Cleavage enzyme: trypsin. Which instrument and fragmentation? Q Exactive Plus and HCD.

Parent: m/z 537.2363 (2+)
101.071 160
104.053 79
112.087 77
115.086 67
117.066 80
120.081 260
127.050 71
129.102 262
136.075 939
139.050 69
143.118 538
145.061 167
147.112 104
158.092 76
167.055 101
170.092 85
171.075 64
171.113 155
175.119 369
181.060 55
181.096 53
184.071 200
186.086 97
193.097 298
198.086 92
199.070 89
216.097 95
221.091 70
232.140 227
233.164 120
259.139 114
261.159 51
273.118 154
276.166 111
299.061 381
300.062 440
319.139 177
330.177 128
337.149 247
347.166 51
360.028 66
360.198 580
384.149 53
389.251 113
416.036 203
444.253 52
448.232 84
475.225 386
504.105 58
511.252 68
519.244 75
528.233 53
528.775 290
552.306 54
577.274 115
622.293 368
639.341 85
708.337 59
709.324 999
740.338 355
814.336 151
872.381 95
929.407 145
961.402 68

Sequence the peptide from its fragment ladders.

With a charge of 2+, the precursor at m/z 537.2363 amounts to 1072.458 Da as a neutral molecule.

y-ion series, C-terminus onward, starting at 19.018 (water plus a proton):
y1 175.119: +156.101 = R
y2 232.140: +57.021 = G
y? 360.198: +128.058 = perhaps Q, or A + G (order unknown)
y? 475.225: +115.027 = a gap consistent with D
y? 622.293: +147.068 = F
y? 709.324: +87.031 = S
y? 872.381: +163.057 = Y
y? 929.407: +57.026 = G
What remains between the final y ion and the whole peptide (MH+)? 144.06 = perhaps G + S (order unknown)

Result: <gap 144.06>GYSF<gap 115.027><gap 128.058>GR, incomplete where a mass is shown.

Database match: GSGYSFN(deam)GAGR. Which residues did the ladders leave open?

GS weighs 144.053, for the gap of 144.06.
N(deam) weighs 115.027, for the gap of 115.027.
GA weighs 128.059, for the gap of 128.058.
Whole peptide: calculated 1072.457 Da, measured 1072.458.

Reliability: very strong
Peak annotations: y1 = 175.119, y2 = 232.140, y4 = 360.198, y5 = 475.225, y6 = 622.293, y7 = 709.324, y8 = 872.381, y9 = 929.407, b2 = 145.061, y1-17 = 158.092, b2-18 = 127.050, b3-18 = 184.071, a2 = 117.066, p-18^2 = 528.233, internal-GAG = 186.086, internal-GY-28 = 193.097, internal-GY = 221.091, immonium R-17 = 112.087, immonium F = 120.081, immonium Y = 136.075